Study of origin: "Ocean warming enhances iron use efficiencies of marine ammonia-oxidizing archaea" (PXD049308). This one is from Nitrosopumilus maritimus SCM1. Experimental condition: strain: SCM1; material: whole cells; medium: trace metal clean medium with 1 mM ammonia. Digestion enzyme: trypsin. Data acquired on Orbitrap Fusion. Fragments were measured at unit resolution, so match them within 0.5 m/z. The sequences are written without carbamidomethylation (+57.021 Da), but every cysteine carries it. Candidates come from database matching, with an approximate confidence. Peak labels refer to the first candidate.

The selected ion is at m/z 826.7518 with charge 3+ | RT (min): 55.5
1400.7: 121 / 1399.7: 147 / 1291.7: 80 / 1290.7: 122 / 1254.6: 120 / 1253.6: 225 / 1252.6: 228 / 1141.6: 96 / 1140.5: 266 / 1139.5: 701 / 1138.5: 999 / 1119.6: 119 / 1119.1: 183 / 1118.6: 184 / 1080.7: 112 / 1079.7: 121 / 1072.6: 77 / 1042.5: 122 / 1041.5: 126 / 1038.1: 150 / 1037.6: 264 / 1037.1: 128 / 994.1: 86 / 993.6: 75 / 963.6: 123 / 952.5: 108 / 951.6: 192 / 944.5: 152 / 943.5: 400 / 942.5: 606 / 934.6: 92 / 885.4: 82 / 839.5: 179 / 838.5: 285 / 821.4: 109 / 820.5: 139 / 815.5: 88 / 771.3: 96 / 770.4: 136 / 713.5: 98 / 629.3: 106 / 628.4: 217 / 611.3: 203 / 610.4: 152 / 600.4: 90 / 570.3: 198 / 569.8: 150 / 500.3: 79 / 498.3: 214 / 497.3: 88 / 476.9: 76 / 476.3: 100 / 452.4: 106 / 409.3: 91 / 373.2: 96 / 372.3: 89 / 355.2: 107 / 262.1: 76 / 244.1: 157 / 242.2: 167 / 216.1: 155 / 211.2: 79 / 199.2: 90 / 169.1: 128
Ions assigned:
- 409.3: y3 +SFR
- 770.4: y6 +TME
- 885.4: y7 +D
- 942.5: y8 +G
- 1041.5: y9 +V
- 1138.5: y10 +P
- 569.8: y10 2+
- 1252.6: y11 +N
- 1399.7: y12 +F
- 628.4: b6
- 838.5: b8 +PI
- 951.6: b9 +I
- 1079.7: b10 +Q
- 497.3: b5-H2O
- 498.3: b5-NH3
- 610.4: b6-H2O
- 611.3: b6-NH3
- 820.5: b8-H2O
- 934.6: b9-NH3
- 372.3: a4
- 600.4: a6
- 629.3: b6 isotope
- 839.5: b8 isotope
- 943.5: y8 isotope
- 952.5: b9 isotope
- 1139.5: y10 isotope
- 1253.6: y11 isotope
- 1400.7: y12 isotope
Potential peptides:
- QTGIDLPIIQFNPVGDTMESFR - almost certain
PTMs: none
Elemental formula: C110H172N28O35S
Monoisotopic mass: 2477.2261 Da
Bonds covered: 11 of 21
Protein's organism: Nitrosopumilus maritimus
Observed mass: 2477.234 Da